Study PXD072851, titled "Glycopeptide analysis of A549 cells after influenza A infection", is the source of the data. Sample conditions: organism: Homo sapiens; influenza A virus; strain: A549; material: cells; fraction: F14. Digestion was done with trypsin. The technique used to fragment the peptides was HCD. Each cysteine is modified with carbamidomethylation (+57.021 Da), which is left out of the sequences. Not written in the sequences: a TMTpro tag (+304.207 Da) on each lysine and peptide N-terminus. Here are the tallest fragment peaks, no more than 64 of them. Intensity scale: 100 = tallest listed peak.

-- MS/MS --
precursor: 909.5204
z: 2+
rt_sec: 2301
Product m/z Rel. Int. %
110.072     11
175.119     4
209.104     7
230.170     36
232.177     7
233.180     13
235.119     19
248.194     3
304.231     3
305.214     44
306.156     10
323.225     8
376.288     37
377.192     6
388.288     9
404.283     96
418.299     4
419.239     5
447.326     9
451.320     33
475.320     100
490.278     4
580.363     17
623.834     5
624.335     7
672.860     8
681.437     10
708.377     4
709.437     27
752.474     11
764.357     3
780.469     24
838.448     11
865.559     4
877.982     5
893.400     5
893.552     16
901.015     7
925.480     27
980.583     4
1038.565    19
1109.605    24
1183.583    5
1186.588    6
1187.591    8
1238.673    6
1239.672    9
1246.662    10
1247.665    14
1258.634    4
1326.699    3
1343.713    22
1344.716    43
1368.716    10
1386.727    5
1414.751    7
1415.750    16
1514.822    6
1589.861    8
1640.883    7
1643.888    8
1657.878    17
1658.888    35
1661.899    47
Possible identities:
1. VAPHALSEEEK: 99%
PTMs: only the fixed ones | Theoretical neutral mass: 1817.0180 Da | Bonds covered: 9 of 10 | From protein: Importin-11 (IPO11, Q9UI26) | Taxon: Homo sapiens | Neutral mass: 1817.026 Da
Interpreted peaks:
- 451.32: y1
- 580.36: y2
- 838.45: y4
- 925.48: y5
- 1038.57: y6
- 1109.61: y7
- 1246.66: y8
- 623.83: y8++
- 1343.71: y9
- 1414.75: y10
- 404.28: b1
- 475.32: b2
- 709.44: b4
- 780.47: b5
- 893.55: b6
- 980.58: b7
- 1238.67: b9
- 376.29: a1
- 447.33: a2
- 681.44: a4
- 752.47: a5
- 865.56: a6
- 209.10: int HA
- 235.12: int PH
- 306.16: int APH
- 377.19: int APHA
- 419.24: int PHAL
- 110.07: imm. H
- 305.21: tag ion
- 624.34: y8++ M+1
- 1239.67: b9 M+1
- 1247.67: y8 M+1